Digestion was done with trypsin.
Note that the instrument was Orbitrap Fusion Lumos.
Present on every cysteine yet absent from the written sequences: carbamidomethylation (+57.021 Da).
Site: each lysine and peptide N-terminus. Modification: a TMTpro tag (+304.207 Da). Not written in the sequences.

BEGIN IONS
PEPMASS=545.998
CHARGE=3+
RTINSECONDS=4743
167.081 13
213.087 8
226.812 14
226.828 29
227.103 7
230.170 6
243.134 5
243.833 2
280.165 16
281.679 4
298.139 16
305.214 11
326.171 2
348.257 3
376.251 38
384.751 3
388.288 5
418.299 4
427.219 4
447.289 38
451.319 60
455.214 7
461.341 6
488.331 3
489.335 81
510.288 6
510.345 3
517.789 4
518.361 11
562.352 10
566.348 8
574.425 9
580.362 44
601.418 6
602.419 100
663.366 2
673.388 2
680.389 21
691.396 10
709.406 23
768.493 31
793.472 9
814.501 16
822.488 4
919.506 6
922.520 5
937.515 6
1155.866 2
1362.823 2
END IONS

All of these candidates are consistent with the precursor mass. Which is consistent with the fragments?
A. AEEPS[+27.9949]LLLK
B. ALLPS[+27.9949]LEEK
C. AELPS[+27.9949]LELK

Result: B, ALLPS[+27.9949]LEEK. A count of matched b and y ions gives 3 for A, 10 for B and 3 for C.

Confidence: fairly confident
Fragment assignments:
213.087: int. PS[+27.9949]
243.134: int. LE
281.679: y2-H2O++
305.214: tag ion
326.171: int. LPS[+27.9949]
348.257: a1
376.251: b1
451.319: y1
455.214: int. PS[+27.9949]LE
461.341: a2
489.335: b2
517.789: y6++
562.352: y2-H2O
574.425: a3
580.362: y2
602.419: b3
691.396: y3-H2O
709.406: y3
814.501: b5
822.488: y4
919.506: y5-H2O
937.515: y5